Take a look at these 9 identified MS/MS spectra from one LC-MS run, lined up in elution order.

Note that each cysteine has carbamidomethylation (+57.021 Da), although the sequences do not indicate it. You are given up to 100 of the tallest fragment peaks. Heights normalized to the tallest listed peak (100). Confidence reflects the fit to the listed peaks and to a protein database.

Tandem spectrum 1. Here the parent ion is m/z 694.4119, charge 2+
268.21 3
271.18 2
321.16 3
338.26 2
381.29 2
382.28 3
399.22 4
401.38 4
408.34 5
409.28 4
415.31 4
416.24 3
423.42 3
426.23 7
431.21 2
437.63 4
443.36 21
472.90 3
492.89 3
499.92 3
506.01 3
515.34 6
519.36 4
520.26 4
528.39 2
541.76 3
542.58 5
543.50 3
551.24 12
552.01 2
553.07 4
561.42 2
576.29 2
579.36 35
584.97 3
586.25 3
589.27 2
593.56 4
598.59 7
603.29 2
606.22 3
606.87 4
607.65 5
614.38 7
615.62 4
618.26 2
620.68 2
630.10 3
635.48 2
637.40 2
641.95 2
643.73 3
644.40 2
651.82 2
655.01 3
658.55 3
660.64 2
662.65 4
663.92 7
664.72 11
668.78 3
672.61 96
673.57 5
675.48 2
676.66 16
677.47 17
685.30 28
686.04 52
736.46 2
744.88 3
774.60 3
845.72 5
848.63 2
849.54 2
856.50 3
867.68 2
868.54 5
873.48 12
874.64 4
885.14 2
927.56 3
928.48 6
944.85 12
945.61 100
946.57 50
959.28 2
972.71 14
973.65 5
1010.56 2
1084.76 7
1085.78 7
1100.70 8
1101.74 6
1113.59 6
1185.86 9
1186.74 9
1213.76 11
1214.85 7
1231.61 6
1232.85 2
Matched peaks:
271.18,y2-NH3
415.31,a4
426.23,b4-NH3
443.36,b4
515.34,y4
551.24,y9^2 or b10^2
614.38,y5
774.60,b7
848.63,y7
856.50,b8-NH3
873.48,b8
874.64,b8 isotope
945.61,y8
946.57,y8 isotope
972.71,b9
973.65,b9 isotope
1100.70,b10
1185.86,a11
1213.76,b11
1214.85,b11 isotope
Likeliest peptide: TGKRPYAVVQLR 99%
Modifications: none
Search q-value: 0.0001
Species: Staphylococcus aureus
Order not shown by the fragments: T1-R4, Y6-A7

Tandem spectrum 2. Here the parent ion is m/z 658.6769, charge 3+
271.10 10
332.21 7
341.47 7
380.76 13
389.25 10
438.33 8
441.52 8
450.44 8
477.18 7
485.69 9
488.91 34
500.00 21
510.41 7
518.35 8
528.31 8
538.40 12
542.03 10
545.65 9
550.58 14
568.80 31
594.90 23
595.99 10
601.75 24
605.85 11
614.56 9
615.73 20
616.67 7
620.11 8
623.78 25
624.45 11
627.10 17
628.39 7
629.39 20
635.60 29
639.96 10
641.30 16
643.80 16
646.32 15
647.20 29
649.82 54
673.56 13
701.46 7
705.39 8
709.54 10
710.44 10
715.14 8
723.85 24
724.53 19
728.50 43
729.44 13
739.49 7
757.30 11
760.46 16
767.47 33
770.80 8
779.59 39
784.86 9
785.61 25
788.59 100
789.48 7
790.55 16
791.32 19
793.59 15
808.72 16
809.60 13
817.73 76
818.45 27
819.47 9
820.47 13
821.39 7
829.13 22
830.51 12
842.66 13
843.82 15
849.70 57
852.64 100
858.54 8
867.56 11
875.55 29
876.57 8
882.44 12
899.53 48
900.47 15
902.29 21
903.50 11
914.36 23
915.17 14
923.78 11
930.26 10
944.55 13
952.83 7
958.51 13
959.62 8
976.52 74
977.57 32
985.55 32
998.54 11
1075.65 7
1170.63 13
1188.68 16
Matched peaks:
389.25,y3
450.44,b9^2
488.91,y8^2
500.00,b10^2
510.41,b5-H2O
518.35,y4
528.31,b5
538.40,y9^2
550.58,b11^2
568.80,y15^3
628.39,y5-H2O
629.39,b6
646.32,y5
673.56,y12^2
715.14,y13-H2O^2
728.50,b7
729.44,b7 isotope
760.46,y6
767.47,b8-H2O
779.59,y14-H2O^2
788.59,y14^2
793.59,b15^2
852.64,y15^2
858.54,y7-NH3
875.55,y7
876.57,y7 isotope
899.53,b9
900.47,b9 isotope
902.29,y16^2
976.52,y8
977.57,y8 isotope
998.54,b10
1075.65,y9
Likeliest peptide: GNVKETVGNVTDNKELEK 99%
Modifications: none
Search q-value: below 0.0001
Species: Staphylococcus aureus
Order not shown by the fragments: G1-N2, G8-N9, L16-K18

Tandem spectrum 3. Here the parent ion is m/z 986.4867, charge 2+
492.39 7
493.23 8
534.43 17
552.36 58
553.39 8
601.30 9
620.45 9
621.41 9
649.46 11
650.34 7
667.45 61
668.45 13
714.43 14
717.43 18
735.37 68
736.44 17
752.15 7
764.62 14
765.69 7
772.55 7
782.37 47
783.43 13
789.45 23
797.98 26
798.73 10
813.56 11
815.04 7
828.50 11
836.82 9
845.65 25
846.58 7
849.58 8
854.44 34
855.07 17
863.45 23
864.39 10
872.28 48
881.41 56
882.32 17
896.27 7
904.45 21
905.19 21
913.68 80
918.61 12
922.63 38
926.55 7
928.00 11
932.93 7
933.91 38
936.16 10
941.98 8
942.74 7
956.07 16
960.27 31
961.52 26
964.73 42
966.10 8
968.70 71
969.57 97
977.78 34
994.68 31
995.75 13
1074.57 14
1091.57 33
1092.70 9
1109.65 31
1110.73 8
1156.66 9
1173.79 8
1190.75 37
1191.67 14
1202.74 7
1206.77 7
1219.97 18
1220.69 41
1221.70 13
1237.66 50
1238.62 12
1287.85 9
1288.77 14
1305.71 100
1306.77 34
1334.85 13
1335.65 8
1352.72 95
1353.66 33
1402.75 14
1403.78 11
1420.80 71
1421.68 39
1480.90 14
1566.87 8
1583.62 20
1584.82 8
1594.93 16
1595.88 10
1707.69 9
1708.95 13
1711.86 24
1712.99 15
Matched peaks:
492.39,b4
534.43,y4-H2O
552.36,y4
553.39,y4 isotope
620.45,b5
649.46,y5-H2O
667.45,y5
668.45,y5 isotope
717.43,b6-H2O
735.37,b6
736.44,b6 isotope
782.37,y6
783.43,y6 isotope
797.98,y13^2
845.65,b7-H2O or y14-H2O^2
854.44,y14^2
863.45,b7
864.39,b7 isotope
881.41,y7
882.32,y7 isotope
913.68,b15^2
936.16,y15^2
977.78,prec-H2O^2
994.68,y8
995.75,y8 isotope
1074.57,b9-NH3
1091.57,b9
1092.70,b9 isotope
1109.65,y9
1110.73,y9 isotope
1190.75,b10
1191.67,b10 isotope
1237.66,y10
1238.62,y10 isotope
1305.71,b11
1306.77,b11 isotope
1352.72,y11
1353.66,y11 isotope
1402.75,b12-H2O
1403.78,b12-H2O isotope
1420.80,b12
1421.68,b12 isotope
1480.90,y12
1566.87,b13-NH3
1583.62,b13
1594.93,y13
1595.88,y13 isotope
1707.69,y14
1711.86,b14
1712.99,b14 isotope
Likeliest peptide: TYINKDQDIVDDYKNK 99%
Modifications: none
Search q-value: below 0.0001
Species: Staphylococcus aureus
Order not shown by the fragments: none

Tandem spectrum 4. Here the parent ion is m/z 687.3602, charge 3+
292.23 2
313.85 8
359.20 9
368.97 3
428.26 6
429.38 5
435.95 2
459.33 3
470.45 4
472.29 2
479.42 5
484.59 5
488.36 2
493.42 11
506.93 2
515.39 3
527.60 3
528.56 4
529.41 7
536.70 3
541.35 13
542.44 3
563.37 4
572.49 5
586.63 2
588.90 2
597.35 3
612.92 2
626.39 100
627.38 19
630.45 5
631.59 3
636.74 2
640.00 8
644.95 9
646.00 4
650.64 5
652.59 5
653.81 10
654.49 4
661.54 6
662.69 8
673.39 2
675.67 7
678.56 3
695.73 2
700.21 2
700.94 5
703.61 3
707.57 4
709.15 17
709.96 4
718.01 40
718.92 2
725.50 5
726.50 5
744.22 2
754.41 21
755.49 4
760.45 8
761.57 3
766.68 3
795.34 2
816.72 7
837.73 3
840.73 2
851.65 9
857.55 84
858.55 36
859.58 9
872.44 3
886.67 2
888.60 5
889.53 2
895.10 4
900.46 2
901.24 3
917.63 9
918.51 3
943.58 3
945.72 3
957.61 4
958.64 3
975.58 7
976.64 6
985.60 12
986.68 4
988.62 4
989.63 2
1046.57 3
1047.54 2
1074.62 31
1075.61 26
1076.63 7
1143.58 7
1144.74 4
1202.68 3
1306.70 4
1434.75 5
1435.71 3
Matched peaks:
359.20,y3
472.29,y4
493.42,b8^2
626.39,y6
627.38,y6 isotope
630.45,b5
644.95,b11-H2O^2
653.81,b11^2
709.15,b12-H2O^2
718.01,b12^2
754.41,y7
755.49,y7 isotope
851.65,b15^2
872.44,b7
917.63,y8
918.51,y8 isotope
943.58,b17^2
985.60,b8
986.68,b8 isotope
988.62,y9
989.63,y9 isotope
1143.58,b10
1144.74,b10 isotope
1306.70,b11
1434.75,b12
1435.71,b12 isotope
Likeliest peptide: MKEQLNQLSAYQPGLSPR 99%
Modifications: none
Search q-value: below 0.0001
Species: Staphylococcus aureus
Order not shown by the fragments: M1-L5, N6-Q7, P13-G14, S16-P17

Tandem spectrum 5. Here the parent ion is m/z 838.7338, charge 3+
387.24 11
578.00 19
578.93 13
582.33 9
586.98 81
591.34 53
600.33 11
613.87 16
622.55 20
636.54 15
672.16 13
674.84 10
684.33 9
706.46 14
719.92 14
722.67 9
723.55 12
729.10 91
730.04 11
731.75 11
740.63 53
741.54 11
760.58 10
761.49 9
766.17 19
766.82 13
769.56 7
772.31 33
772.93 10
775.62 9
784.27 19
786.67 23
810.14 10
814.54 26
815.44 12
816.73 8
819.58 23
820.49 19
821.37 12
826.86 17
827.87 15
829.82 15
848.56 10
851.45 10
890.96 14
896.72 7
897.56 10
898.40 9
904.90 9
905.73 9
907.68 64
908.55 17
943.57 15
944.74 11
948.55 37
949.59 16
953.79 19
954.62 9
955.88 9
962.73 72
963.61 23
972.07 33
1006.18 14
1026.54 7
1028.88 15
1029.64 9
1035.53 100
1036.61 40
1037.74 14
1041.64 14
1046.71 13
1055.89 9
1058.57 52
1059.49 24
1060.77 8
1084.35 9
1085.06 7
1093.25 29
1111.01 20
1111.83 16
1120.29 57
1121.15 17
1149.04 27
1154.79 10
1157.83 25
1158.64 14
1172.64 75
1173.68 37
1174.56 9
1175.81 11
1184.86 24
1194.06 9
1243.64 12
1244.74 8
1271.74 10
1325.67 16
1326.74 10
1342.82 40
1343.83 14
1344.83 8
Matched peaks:
387.24,y3-H2O
586.98,b10^2 or y10^2
591.34,y5
622.55,b11^2
636.54,y11^2
672.16,y12^2 or b12^2
706.46,y6
729.10,y13^2
740.63,b13^2
772.31,y20^3
786.67,y14^2
814.54,b7
815.44,b7 isotope
819.58,y7
848.56,b15^2
896.72,b16-NH3^2
907.68,y16^2
943.57,b8
944.74,b8 isotope
948.55,y8
949.59,y8 isotope
962.73,b17^2
1006.18,b18^2
1035.53,y9
1036.61,y9 isotope
1055.89,b19^2
1058.57,b9
1059.49,b9 isotope
1093.25,y19^2
1120.29,b20^2
1157.83,y20^2
1172.64,y10 or b10
1184.86,b21^2
1243.64,b11
1244.74,b11 isotope
1271.74,y11
1342.82,y12 or b12
Likeliest peptide: SLEENKIEDNAVHSELDSVEEK 99%
Modifications: none
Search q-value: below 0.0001
Species: Staphylococcus aureus
Order not shown by the fragments: S1-L2, E4-K6, N10-A11, V12-H13

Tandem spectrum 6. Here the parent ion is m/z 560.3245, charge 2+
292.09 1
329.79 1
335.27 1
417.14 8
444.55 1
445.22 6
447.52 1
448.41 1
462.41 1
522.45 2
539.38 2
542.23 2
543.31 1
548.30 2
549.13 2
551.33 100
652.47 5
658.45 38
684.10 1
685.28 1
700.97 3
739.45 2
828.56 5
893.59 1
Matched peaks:
445.22,b4-NH3
551.33,prec-H2O^2
658.45,y6
828.56,y8
Likeliest peptide: QYGLPIITSK 90%
Modifications: none
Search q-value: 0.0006
Species: Staphylococcus aureus
Order not shown by the fragments: Q1-Y2, G3-L4, P5-K10

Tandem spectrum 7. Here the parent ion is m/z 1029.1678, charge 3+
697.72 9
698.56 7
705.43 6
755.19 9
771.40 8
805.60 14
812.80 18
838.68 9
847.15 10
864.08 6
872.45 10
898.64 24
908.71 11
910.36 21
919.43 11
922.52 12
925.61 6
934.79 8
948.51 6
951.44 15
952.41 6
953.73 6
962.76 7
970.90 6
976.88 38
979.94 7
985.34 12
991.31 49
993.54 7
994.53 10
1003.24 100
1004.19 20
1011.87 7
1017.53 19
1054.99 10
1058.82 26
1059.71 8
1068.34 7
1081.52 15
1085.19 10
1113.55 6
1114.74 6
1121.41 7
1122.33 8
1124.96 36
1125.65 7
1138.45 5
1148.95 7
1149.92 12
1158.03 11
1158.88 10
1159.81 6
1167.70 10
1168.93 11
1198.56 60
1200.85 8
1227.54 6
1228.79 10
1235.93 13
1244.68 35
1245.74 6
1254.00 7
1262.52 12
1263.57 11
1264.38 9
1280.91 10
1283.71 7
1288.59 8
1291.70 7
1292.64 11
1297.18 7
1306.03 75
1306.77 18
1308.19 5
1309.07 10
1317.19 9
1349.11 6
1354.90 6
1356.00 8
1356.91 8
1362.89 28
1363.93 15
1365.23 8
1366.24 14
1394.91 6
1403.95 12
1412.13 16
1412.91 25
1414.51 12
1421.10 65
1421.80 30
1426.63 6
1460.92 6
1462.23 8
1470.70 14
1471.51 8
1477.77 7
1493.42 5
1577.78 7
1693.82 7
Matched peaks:
755.19,y13^2
771.40,b8
812.80,y14^2
847.15,b16^2
919.43,y16^2
925.61,y8
962.76,y17^2
991.31,y27^3
1158.03,y20^2
1167.70,y10
1280.91,y11
1308.19,y23^2
1365.23,y24^2
1421.10,b26^2
1421.80,y25^2
1577.78,b15
Likeliest peptide: DGAINKGDYNNSNVDDLINQLNHTVDVK 99%
Modifications: none
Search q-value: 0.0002
Species: Staphylococcus aureus
Order not shown by the fragments: G2-A3, K6-D8, Y9-N11, N13-V14, N19-Q20, L21-D26, V27-K28

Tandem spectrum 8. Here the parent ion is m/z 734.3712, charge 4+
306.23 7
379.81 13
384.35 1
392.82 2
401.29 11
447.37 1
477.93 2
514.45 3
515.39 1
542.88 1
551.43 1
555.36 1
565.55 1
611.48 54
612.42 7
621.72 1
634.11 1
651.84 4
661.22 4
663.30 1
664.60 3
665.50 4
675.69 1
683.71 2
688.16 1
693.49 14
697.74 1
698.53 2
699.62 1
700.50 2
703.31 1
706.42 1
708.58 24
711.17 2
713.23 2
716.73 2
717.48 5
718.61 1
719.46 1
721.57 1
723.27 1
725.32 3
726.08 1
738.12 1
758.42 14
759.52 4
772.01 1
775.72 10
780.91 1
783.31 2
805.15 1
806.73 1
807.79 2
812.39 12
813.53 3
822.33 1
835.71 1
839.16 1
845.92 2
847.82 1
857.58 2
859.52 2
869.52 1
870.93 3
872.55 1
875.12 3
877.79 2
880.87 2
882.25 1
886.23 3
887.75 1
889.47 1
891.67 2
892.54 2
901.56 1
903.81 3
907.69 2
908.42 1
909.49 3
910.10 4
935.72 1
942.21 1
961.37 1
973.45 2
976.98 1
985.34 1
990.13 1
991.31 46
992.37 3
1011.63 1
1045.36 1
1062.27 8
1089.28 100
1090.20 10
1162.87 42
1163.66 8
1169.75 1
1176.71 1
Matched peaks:
306.23,y5^2
379.81,y6^2
401.29,y3
477.93,y8^2
514.45,y4
611.48,y5
612.42,y5 isotope
693.49,b17^3
708.58,y17^3
758.42,y6
759.52,y6 isotope
775.72,b19^3 or b13-H2O^2
812.39,b7
813.53,b7 isotope
991.31,b16^2
1062.27,y17^2
1089.28,b18^2
1162.87,b19^2
Likeliest peptide: GIEHDFIPGYYQFHIYPVFPIPER 99%
Modifications: none
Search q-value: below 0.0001
Species: Staphylococcus aureus
Order not shown by the fragments: G1-I7, P8-Y16, P22-R24

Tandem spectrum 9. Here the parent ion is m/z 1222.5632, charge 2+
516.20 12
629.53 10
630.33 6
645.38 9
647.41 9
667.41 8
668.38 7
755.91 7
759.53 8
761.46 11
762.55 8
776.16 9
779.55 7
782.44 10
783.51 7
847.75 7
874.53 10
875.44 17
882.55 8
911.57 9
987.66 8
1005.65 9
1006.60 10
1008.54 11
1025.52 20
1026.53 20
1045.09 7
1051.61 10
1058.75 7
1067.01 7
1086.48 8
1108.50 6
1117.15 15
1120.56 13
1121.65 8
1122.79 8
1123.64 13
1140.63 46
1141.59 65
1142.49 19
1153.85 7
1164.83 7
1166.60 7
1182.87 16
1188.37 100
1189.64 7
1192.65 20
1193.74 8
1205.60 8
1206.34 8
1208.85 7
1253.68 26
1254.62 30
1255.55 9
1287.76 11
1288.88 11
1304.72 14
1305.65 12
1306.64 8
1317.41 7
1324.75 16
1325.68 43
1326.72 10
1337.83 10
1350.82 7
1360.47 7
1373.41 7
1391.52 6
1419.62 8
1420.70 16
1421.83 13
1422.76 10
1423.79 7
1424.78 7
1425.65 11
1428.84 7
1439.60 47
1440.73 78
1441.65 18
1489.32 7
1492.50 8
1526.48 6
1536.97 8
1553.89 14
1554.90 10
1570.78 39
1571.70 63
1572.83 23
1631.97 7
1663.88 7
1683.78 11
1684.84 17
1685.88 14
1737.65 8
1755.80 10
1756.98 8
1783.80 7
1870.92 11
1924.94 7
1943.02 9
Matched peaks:
667.41,y5
761.46,b7
782.44,y6
783.51,y6 isotope
874.53,b8
911.57,y7
987.66,b9-H2O
1005.65,b9
1008.54,y8-NH3
1025.52,y8
1120.56,b10
1121.65,b10 isotope
1123.64,y9-NH3
1140.63,y9
1253.68,y10
1287.76,b12-NH3
1288.88,b12-NH3 isotope
1304.72,b12
1305.65,b12 isotope
1324.75,y11
1439.60,y12
1570.78,y13
1683.78,y14
Likeliest peptide: IVQSFDALMDALDNEDYEVEK 99%
Modifications: none
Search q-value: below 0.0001
Species: Staphylococcus aureus
Order not shown by the fragments: I1-A7, Y17-K21

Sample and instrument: Derived from Staphylococcus aureus subsp. aureus str. Newman. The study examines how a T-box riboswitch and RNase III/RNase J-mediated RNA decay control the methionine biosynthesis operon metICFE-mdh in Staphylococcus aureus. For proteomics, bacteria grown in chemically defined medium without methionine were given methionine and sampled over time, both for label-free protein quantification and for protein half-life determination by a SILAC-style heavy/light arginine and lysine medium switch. Recorded for this sample: strain: Newman; material: cells; medium: chemically defined medium without methionine; treatment: methionine addition after methionine deprivation; dose: 10 mM methionine; time: 240 min after methionine addition; method: Orbitrap Elite, label-free. Peptides were produced with trypsin as the protease. For these spectra the fragmentation method was CID. Fragment masses are of low resolution, good to about 0.5 m/z.